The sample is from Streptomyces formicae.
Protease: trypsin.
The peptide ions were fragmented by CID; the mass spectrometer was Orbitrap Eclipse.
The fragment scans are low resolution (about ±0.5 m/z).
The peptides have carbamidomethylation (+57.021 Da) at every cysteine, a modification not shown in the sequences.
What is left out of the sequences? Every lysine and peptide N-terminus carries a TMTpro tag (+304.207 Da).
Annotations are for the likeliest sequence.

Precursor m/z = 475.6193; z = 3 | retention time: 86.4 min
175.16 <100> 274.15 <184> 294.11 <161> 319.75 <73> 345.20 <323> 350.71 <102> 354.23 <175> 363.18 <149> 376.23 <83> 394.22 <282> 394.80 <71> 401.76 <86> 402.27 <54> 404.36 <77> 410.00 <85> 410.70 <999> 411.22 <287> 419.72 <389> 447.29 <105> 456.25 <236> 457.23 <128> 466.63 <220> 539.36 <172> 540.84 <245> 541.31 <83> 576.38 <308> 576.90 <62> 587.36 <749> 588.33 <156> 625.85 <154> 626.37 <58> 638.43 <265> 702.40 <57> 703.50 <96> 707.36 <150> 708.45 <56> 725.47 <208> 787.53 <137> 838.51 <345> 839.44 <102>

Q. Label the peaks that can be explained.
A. 175.16 is y1; 274.15 is y2; 294.11 is y5++; 319.75 is b3++; 345.20 is y3; 350.71 is y6++; 394.22 is y7++; 410.70 is b5-H2O++; 419.72 is b5++; 456.25 is y4-H2O; 539.36 is b2; 540.84 is b7++; 576.38 is b8++; 587.36 is y5; 588.33 is y5 iso1; 625.85 is b9++; 638.43 is b3; 707.36 is b4-H2O; 708.45 is b4-H2O iso1; 725.47 is b4; 787.53 is y7; 838.51 is b5; 839.44 is b5 iso1

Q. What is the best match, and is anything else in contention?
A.
1. YAVSLIEAVR | 99%

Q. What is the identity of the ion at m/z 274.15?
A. Assignment for m/z 274.15: y2, i.e. the last 2 residues (VR), charge 1+.

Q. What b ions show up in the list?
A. b2, b3, b4, b5, b7, b8 and b9.